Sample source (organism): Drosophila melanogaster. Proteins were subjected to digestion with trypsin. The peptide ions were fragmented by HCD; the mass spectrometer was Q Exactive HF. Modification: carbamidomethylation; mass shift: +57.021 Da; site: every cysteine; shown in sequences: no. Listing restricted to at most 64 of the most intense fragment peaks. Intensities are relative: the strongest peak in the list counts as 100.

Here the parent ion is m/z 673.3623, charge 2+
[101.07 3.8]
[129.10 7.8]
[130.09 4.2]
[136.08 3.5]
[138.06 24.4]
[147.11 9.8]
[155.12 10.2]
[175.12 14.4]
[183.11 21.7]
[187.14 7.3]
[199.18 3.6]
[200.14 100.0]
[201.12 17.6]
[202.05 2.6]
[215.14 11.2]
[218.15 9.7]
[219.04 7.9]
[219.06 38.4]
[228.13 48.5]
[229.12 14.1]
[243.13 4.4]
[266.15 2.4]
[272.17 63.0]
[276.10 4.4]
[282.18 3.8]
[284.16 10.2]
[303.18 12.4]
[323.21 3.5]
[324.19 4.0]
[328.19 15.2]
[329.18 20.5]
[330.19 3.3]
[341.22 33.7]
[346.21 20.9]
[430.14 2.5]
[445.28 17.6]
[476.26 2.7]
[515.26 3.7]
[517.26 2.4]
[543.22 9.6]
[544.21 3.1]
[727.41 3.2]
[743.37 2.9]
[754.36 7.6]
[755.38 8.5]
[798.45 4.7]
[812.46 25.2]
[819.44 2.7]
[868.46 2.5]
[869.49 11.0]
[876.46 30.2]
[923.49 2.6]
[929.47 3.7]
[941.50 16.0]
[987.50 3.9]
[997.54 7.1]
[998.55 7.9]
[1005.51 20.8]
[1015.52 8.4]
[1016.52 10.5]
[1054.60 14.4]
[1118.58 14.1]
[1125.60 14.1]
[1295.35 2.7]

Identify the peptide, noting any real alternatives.
NLLEGM[Oxidation]NLVQAK, almost certain

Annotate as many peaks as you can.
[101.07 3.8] [imm Q]
[129.10 7.8] [y1-H2O]
[130.09 4.2] [y1-NH3]
[136.08 3.5] [unknown]
[138.06 24.4] [unknown]
[147.11 9.8] [y1]
[155.12 10.2] [unknown]
[175.12 14.4] [unknown]
[183.11 21.7] [unknown]
[187.14 7.3] [unknown]
[199.18 3.6] [unknown]
[200.14 100.0] [a2]
[201.12 17.6] [y2-NH3]
[202.05 2.6] [unknown]
[215.14 11.2] [internal-LE-CO]
[218.15 9.7] [y2]
[219.04 7.9] [unknown]
[219.06 38.4] [unknown]
[228.13 48.5] [b2]
[229.12 14.1] [unknown]
[243.13 4.4] [internal-LE]
[266.15 2.4] [unknown]
[272.17 63.0] [unknown]
[276.10 4.4] [unknown]
[282.18 3.8] [unknown]
[284.16 10.2] [unknown]
[303.18 12.4] [unknown]
[323.21 3.5] [b3-H2O]
[324.19 4.0] [b3-NH3]
[328.19 15.2] [y6-NH3^2]
[329.18 20.5] [y3-NH3]
[330.19 3.3] [unknown]
[341.22 33.7] [b3]
[346.21 20.9] [y3]
[430.14 2.5] [unknown]
[445.28 17.6] [y4]
[476.26 2.7] [unknown]
[515.26 3.7] [unknown]
[517.26 2.4] [unknown]
[543.22 9.6] [unknown]
[544.21 3.1] [unknown]
[727.41 3.2] [unknown]
[743.37 2.9] [unknown]
[754.36 7.6] [unknown]
[755.38 8.5] [unknown]
[798.45 4.7] [unknown]
[812.46 25.2] [y8-CH4SO]
[819.44 2.7] [y7]
[868.46 2.5] [unknown]
[869.49 11.0] [unknown]
[876.46 30.2] [y8]
[923.49 2.6] [unknown]
[929.47 3.7] [unknown]
[941.50 16.0] [y9-CH4SO]
[987.50 3.9] [y9-H2O]
[997.54 7.1] [unknown]
[998.55 7.9] [unknown]
[1005.51 20.8] [y9]
[1015.52 8.4] [unknown]
[1016.52 10.5] [unknown]
[1054.60 14.4] [y10-CH4SO]
[1118.58 14.1] [y10]
[1125.60 14.1] [unknown]
[1295.35 2.7] [unknown]

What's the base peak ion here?
m/z 200.14 is identified as a2, representing the first 2 residues (NL), charge 1+, minus CO.

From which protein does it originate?
GM03767p (mRpL12, Q9VSR5), residues 135 to 146.